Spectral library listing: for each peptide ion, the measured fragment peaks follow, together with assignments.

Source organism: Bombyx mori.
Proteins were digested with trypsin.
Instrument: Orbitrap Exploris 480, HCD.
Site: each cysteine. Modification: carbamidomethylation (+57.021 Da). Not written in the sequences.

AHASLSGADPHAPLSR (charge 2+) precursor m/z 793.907
[158.0928,4] [y1-NH3]
[166.0616,4]
[175.1195,18] [y1]
[181.1089,7] [a2]
[186.0759,2]
[192.0772,8]
[204.0863,2]
[209.1038,41] [b2]
[229.1195,3]
[245.0773,2]
[261.1564,2]
[262.1295,2] [b3-H2O]
[280.1406,19] [b3]
[305.1606,6]
[322.1882,100]
[324.1295,2]
[349.1623,5] [b4-H2O]
[360.1043,3]
[367.1730,8] [b4]
[414.2481,2]
[419.2037,2]
[420.1900,3]
[437.2169,7]
[451.2320,2]
[452.2669,3]
[462.2473,6] [b5-H2O]
[472.2893,14] [y4]
[473.1904,4]
[480.2589,4] [b5]
[543.3268,5] [y5]
[566.2584,41]
[567.2908,3] [b6]
[587.8104,2]
[592.2603,2]
[607.2906,1]
[620.2637,1]
[664.2546,3]
[689.8639,3] [y14^2+]
[695.3514,2] [b8]
[717.3230,2]
[730.3776,3]
[734.3216,2]
[749.3734,2]
[752.3504,2]
[758.3904,4] [y15^2+]
[760.4313,2]
[765.3738,2]
[775.3501,6]
[776.3661,10]
[776.8952,2]
[777.4451,64] [y7]
[784.8936,2]
[810.3765,11] [b9]
[892.4637,3] [y8]
[963.5103,2] [y9]
[1020.5240,7] [y10]
[1044.4869,3] [b11]
[1087.5414,2]
[1107.5564,17] [y11]
[1115.5250,3] [b12]
[1220.6442,6] [y12]
[1221.6263,5]
[1307.6736,14] [y13]
[1378.7111,16] [y14]
Estimated probability: 0.99

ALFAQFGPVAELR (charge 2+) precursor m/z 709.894
[147.1133,7]
[155.0823,5] [int GP]
[157.1339,33] [a2]
[158.0929,4] [y1-NH3]
[159.0922,6]
[167.0937,11]
[169.1344,6] [int PV-CO]
[175.1195,29] [y1]
[183.1495,7]
[185.1289,36] [b2]
[187.1443,8]
[191.1182,14] [int FA-CO]
[197.1285,4] [int PV]
[200.1035,12] [int AQ]
[201.1240,6]
[211.1453,5]
[215.1388,5]
[219.1135,17] [int FA]
[221.1287,6]
[226.1191,6]
[230.0786,7]
[233.1662,5] [int LF-CO]
[244.1658,6]
[254.1500,4] [int GPV]
[261.1583,6] [int LF]
[271.1417,4]
[276.1337,6] [int QF]
[283.1410,10]
[284.1633,9]
[287.1768,13]
[288.2044,30] [y2]
[290.1503,4]
[301.1519,5]
[310.1509,5]
[332.1979,36] [b3]
[347.1725,20] [int FAQ]
[403.2380,11] [b4]
[417.2469,5] [y3]
[418.2089,4]
[488.2853,11] [y4]
[499.7778,8] [y9-H2O^2+]
[678.3636,4] [b6]
[682.4081,4]
[684.4073,34] [y6]
[724.3995,5] [y7-NH3]
[741.4276,99] [y7]
[760.3610,4]
[792.4064,6]
[874.4355,5]
[875.4238,6]
[888.4961,100] [y8]
[891.4730,6]
[988.5079,4]
[998.5464,4] [y9-H2O]
[999.5298,19] [y9-NH3]
[1016.5547,53] [y9]
[1020.6092,8]
[1021.6110,13]
[1070.5483,5]
[1087.5945,48] [y10]
[1089.5626,7]
[1105.5707,5]
[1234.6633,17] [y11]
[1235.6488,6]
Estimated probability: 0.99

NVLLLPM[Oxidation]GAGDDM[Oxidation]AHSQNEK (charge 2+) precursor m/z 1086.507
[175.1193,15]
[186.1241,28] [a2]
[199.1810,5] [int LL-CO]
[214.1191,49] [b2]
[227.1759,10] [int LL]
[245.0961,5] [int PM[Oxidation]]
[282.1814,4]
[290.1464,4]
[299.2082,12] [a3]
[310.1760,5] [b3-NH3]
[327.2035,100] [b3]
[341.2196,5]
[395.2665,4]
[412.2918,6] [a4]
[423.2626,4] [b4-NH3]
[426.2376,6]
[440.2878,55] [b4]
[488.1777,4]
[508.3482,4]
[553.3706,7] [b5]
[605.2890,10] [y5]
[675.3122,4]
[742.3502,6] [y6]
[746.8314,4]
[769.8232,3]
[778.3305,11] [y15-CH4SO^2+]
[778.8289,22]
[810.3246,10] [y15^2+]
[810.8279,24]
[835.3730,6]
[860.4551,4]
[867.3699,5]
[960.4238,5] [y8]
[1023.5308,20]
[1069.5579,11]
[1075.4614,4] [y9]
[1076.4529,6]
[1088.4812,10]
[1140.5585,4]
[1184.5072,3]
[1247.4996,4] [y11]
[1248.4979,5] [y11 M+1]
[1312.5693,5]
[1331.5598,3]
[1375.5533,4] [y13]
[1376.5596,8]
[1387.5940,3]
[1463.6187,4]
[1474.6135,5]
[1491.6587,11]
[1492.6486,19]
[1538.6256,7]
[1555.6477,22] [y15-CH4SO]
[1556.6512,52]
[1558.6210,5]
[1602.6414,5]
[1603.6183,4]
[1604.6765,4]
[1605.7219,3]
[1619.6521,15] [y15]
[1620.6509,39]
[1622.6050,5]
[1669.7452,8]
[1733.7311,5]
Estimated probability: 0.99

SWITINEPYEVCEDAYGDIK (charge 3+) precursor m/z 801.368
[169.0976,11]
[171.1131,11]
[175.1196,13]
[187.0878,25]
[187.1444,13] [int IT-CO]
[188.1051,9]
[197.1293,9] [int IT-H2O]
[201.1241,9]
[207.1131,9]
[215.1395,19] [int IT]
[216.0977,16]
[226.0825,12]
[228.1351,9] [int IN]
[233.1288,24] [int PY-CO]
[243.1082,14]
[244.0901,12]
[246.1244,55] [a2]
[260.1973,34] [y2]
[261.1240,20] [int PY]
[274.1194,100] [b2]
[292.1282,10] [int AYG]
[293.1118,8] [int YE]
[294.1823,13]
[329.1824,16] [int TIN]
[336.1194,9] [int YGD]
[357.1796,10] [int INE]
[387.2043,16] [b3]
[390.1667,33] [int EPY]
[405.1113,12] [int CED]
[405.2155,9]
[406.1709,8]
[409.2198,9]
[432.2463,23] [y4]
[458.2213,9]
[462.2727,22]
[470.2416,27] [b4-H2O]
[476.1432,9] [int CEDA]
[488.2492,12] [b4]
[489.2371,10] [int PYEV]
[535.7283,9] [y9^2+]
[583.3311,9] [b5-H2O]
[595.3122,24] [y5]
[657.3995,9]
[666.3505,24] [y6]
[694.3856,17]
[714.3295,11]
[779.8391,10] [y13^2+]
[781.3749,33] [y7]
[792.4010,9]
[824.3981,12]
[844.4199,14] [b7]
[883.4597,20]
[910.4163,29] [y8]
[921.4149,9]
[1003.4996,10]
[1034.5615,16]
[1068.4904,9]
[1070.4484,57] [y9]
[1074.5203,8]
[1139.5323,15]
[1169.5179,28] [y10]
[1298.5695,17] [y11]
[1299.5227,10]
[1558.6727,17] [y13]
Estimated probability: 0.99

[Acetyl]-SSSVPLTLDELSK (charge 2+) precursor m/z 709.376
[147.1131,7] [y1]
[157.0613,3]
[158.0939,5]
[159.0922,10]
[175.1195,24]
[181.0612,4]
[183.1497,20] [int PL-CO]
[199.0726,8] [b2-H2O]
[199.1815,3]
[201.1233,5] [int LS]
[211.1452,11] [int PL]
[215.1394,3] [int LT]
[216.1128,5]
[234.1463,8] [y2]
[235.1445,5]
[250.0828,16]
[258.1088,8]
[268.0935,82]
[276.1197,3] [a3]
[286.1042,77] [b3-H2O]
[294.1809,6] [int PLT-H2O]
[304.1152,16] [b3]
[312.1944,10] [int PLT]
[330.1713,5]
[331.1849,4]
[344.1733,9]
[347.2292,4] [y3]
[357.1795,5]
[358.1628,4] [int LDE]
[385.1729,28] [b4-H2O]
[407.2676,4]
[432.2587,12]
[444.2928,3]
[458.2635,3] [y4-H2O]
[459.2090,3] [int TLDE]
[476.2776,12] [y4]
[492.2420,5]
[499.2842,5] [y9-H2O^2+]
[508.2897,9] [y9^2+]
[522.2929,4]
[540.3050,10] [int PLTLD]
[573.3438,5]
[591.3008,9] [y5]
[596.2949,4]
[651.3406,5]
[669.3483,13] [int PLTLDE]
[672.4055,4]
[691.3792,14]
[692.3612,11]
[704.3849,9] [y6]
[754.4390,5]
[764.4174,4]
[773.4517,5]
[782.4312,8]
[805.4326,26] [y7]
[833.4916,5]
[869.4599,3]
[874.4257,3]
[898.0012,5]
[918.5134,8] [y8]
[978.0305,7]
[997.5593,7] [y9-H2O]
[1015.5701,100] [y9]
[1074.5900,5]
Estimated probability: 0.99